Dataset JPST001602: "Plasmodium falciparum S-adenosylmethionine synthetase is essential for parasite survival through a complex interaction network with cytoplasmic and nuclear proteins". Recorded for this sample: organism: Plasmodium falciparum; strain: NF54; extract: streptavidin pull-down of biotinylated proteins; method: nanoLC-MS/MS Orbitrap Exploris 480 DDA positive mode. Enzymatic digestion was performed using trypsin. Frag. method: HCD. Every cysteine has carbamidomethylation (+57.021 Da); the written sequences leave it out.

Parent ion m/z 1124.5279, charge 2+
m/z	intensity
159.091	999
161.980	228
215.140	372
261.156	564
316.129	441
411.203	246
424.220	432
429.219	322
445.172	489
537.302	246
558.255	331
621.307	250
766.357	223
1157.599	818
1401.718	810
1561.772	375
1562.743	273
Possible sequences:
- EIWEECPFPFNYVIYNK	confident, 99%
Error: +2.9 ppm
Backbone bonds with an ion: 7 of 16
Order not shown by the fragments: E1-W3, E5-C6, P7-F8, P9-V13, N16-K17
Ion assignments: Imm-W (159.091); a2 (215.140); y2 (261.156); internal-WE (316.129); b3-18 (411.203); y3 (424.220); b3 (429.219); internal-WEE (445.172); y4 (537.302); b4 (558.255); internal-PFNYV (621.307); internal-PFPFNY (766.357); y9 (1157.599); y11 (1401.718)